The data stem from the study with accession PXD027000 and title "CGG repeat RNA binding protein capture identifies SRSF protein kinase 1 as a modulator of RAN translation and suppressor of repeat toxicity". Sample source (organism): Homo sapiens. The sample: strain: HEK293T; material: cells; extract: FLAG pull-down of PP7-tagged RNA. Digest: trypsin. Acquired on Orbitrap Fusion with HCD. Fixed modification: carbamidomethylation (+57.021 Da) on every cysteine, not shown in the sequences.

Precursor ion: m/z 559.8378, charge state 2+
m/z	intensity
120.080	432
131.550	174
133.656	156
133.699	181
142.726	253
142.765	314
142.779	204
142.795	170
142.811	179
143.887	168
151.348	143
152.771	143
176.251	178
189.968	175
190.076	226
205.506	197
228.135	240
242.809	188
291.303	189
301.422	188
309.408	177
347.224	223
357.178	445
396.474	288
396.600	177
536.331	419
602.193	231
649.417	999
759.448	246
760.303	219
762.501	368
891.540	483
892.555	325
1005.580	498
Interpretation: INEILSNALK(+4.03), probability 0.99
Mods: a SILAC label on K10 | Chemical formula: C49H83[2H]4N13O16 | Matched intensity: 38% | Backbone bonds with an ion: 5 of 9 | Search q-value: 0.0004 | Organism: Homo sapiens | Observed mass: 1117.661 Da
What each peak is: 228.135 = b2 | 357.178 = b3 | 536.331 = y5 | 649.417 = y6 | 762.501 = y7 | 891.540 = y8 | 1005.580 = y9